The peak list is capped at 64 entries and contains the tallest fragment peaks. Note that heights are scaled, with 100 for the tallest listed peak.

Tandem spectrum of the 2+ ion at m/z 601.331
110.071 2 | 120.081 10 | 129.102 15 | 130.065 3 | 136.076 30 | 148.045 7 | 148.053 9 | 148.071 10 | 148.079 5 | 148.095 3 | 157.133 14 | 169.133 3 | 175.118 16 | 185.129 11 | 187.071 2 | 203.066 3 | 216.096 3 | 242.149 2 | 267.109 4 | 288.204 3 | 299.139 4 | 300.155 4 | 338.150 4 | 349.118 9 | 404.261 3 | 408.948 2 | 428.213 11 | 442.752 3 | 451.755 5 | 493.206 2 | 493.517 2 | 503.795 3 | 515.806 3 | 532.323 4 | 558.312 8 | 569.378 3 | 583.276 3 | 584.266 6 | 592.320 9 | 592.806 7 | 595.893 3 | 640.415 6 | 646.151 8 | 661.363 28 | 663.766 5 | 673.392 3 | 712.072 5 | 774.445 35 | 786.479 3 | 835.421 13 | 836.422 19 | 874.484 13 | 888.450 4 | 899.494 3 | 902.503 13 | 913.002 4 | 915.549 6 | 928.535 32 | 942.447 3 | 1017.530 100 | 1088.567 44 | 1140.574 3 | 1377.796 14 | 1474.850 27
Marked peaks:
175.118	y1 +R
404.261	y3 +TK
532.323	y4 +Q
661.363	y5 +E
774.445	y6 +L
902.503	y7 +Q
451.755	y7^2
1017.530	y8 +D
1088.567	y9 +A
185.129	b2 +LA
300.155	b3 +D
428.213	b4 +Q
442.752	y7-H2O^2
157.133	a2
592.320	prec-H2O^2
187.071	internal-AD
242.149	internal-QL
Putative IDs:
  LADQLEQTKR (prob. 99%)
Modified residues: none
Monoisotopic mass: 1200.6463 Da
Intensity explained: 47%
Source protein: Myosin-9 (Myh9, Q8VDD5)
Organism: Mus musculus
Measured neutral mass: 1200.647 Da
Cleavage: one end was not made by the enzyme

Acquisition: Taxonomy: Mus musculus. The sample: material: CD4+ effector T cells; extract: Strep-Tactin affinity purification of PD-1 complexes. Proteins were proteolysed with trypsin. Measurements were performed with Orbitrap Fusion Lumos as the instrument. Fragment peaks have been charge-reduced to 1+ wherever their charge could be determined.